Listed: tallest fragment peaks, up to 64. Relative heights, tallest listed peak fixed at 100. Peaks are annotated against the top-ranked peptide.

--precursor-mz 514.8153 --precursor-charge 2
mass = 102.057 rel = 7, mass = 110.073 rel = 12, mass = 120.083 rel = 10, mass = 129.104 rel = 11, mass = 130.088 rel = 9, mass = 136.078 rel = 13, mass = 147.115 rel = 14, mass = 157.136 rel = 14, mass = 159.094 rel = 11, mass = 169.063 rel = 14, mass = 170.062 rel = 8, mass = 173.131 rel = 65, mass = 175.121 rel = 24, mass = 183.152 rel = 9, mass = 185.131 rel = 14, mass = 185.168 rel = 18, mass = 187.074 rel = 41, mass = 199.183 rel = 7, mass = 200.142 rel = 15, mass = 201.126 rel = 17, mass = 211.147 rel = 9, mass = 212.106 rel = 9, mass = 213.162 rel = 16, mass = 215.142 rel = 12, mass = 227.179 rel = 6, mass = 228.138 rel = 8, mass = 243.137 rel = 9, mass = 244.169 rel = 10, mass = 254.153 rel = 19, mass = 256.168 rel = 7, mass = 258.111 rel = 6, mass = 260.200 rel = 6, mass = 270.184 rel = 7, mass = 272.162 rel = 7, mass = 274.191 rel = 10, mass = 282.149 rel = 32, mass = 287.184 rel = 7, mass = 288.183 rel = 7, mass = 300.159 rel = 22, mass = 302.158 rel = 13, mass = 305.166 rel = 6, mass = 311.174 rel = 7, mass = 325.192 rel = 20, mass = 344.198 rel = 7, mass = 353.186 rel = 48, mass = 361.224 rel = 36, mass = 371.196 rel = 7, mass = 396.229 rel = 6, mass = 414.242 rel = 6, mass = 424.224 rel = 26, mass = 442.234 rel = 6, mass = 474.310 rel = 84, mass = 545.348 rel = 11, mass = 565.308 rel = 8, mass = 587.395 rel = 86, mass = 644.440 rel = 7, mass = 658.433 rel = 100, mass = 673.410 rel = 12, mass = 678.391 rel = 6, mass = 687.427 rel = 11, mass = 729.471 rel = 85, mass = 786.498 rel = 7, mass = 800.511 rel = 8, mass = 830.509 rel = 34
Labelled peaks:
* 102.057 = a1
* 157.136 = int(LA-CO)
* 169.063 = b2-H2O
* 173.131 = int(IS-CO)
* 175.121 = y1
* 185.131 = int(LA)
* 187.074 = b2
* 199.183 = int(II-CO)
* 201.126 = int(IS)
* 227.179 = int(II)
* 256.168 = int(LAA)
* 272.162 = a3
* 274.191 = y2
* 282.149 = b3-H2O
* 300.159 = b3
* 344.198 = y3-NH3
* 353.186 = b4-H2O
* 361.224 = y3
* 371.196 = b4
* 414.242 = a5
* 424.224 = b5-H2O
* 442.234 = b5
* 474.310 = y4
* 587.395 = y5
* 658.433 = y6
* 729.471 = y7
Proposed peptide: EGLAAIISVR (99%)
PTMs: none
Calculated mass: 1027.6026 Da
Mass error: +13.1 ppm
Cleavages seen: 8 of 9
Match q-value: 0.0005
Neutral mass: 1027.616 Da
Order taken from the database: E1-G2

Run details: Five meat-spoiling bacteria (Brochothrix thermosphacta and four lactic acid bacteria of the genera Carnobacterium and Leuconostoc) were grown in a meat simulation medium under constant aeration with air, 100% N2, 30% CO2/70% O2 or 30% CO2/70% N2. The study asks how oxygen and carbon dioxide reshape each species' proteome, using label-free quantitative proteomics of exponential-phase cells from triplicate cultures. The sample: material: bacterial cells; medium: meat simulation medium; time: exponential growth phase. The sample was digested using trypsin. Instrument and fragmentation method: Q Exactive HF-X, HCD.